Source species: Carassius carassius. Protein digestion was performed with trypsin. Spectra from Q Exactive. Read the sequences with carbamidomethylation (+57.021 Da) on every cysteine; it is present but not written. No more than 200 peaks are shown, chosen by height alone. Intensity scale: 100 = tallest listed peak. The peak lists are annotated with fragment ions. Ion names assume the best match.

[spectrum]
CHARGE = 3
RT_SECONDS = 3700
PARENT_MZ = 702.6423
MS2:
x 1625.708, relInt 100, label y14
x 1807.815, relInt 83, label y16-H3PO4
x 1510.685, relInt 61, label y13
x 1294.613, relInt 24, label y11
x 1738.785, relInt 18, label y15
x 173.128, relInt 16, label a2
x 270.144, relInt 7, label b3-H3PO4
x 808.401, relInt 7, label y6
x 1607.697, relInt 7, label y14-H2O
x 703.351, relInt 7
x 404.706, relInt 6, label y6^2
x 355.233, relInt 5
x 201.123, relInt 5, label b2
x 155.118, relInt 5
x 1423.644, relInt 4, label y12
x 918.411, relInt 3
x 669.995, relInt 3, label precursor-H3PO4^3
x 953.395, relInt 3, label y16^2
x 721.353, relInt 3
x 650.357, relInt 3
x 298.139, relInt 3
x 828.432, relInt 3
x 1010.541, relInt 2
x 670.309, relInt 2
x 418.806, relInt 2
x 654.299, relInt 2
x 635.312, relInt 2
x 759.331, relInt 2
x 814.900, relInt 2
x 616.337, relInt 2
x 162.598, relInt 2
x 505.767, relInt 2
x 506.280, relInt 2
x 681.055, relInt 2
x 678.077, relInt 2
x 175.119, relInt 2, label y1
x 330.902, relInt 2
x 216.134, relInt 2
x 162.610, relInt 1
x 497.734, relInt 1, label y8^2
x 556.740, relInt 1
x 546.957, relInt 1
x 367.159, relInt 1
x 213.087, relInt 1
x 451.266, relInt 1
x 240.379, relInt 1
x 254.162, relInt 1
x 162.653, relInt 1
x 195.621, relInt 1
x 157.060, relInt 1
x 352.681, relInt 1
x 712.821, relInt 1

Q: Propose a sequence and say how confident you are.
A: SLS(ph)IDSETQAADEGYQRR
Reliability: very likely
Other possibilities: SLSIDS(ph)ETQAADEGYQRR - long shot
The site of the modification is ambiguous.

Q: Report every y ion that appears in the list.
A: y1, y6, y8, y11, y12, y13, y14, y15 and y16.

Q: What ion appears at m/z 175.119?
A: m/z 175.119 is assigned as y1, that is, the last residue (R), charge 1+.

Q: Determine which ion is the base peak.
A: m/z 1625.708 is labelled y14, which refers to the last 14 residues (DSETQAADEGYQRR), charge 1+.